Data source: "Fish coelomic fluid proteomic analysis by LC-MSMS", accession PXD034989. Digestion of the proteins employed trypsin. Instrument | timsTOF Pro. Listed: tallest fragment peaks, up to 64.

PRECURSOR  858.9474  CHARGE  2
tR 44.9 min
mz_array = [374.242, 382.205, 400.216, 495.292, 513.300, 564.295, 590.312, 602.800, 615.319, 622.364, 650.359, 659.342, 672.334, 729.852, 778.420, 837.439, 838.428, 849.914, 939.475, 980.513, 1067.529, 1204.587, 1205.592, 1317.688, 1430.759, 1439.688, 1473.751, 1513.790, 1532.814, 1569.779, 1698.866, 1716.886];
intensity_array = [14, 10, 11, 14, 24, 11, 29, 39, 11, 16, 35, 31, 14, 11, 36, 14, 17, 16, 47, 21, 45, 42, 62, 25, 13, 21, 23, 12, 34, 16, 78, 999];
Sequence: GQTLLHQTTFTDNIK, 99%
Modifications: none
Elemental formula: C75H121N21O25
Error: -2.3 ppm
Explained intensity: 89%
Bond coverage: 9 of 14
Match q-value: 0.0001
Measured neutral mass: 1715.880 Da
Order not fixed by the main ion series: G1-T3, T11-D12, N13-K15
Explained peaks:
  374.242 y3+
  382.205 b4-H2O+
  400.216 b4+
  495.292 b5-H2O+
  513.300 b5+
  564.295 b10++
  590.312 y5+
  602.800 y10++
  622.364 a6+
  650.359 b6+
  659.342 y11++
  672.334 b12++
  778.420 b7+
  838.428 y7+
  939.475 y8+
  980.513 b9+
  1067.529 y9+
  1204.587 y10+
  1205.592 y10+ isotope
  1317.688 y11+
  1430.759 y12+
  1439.688 b13-H2O+
  1513.790 y13-H2O+
  1716.886 prec+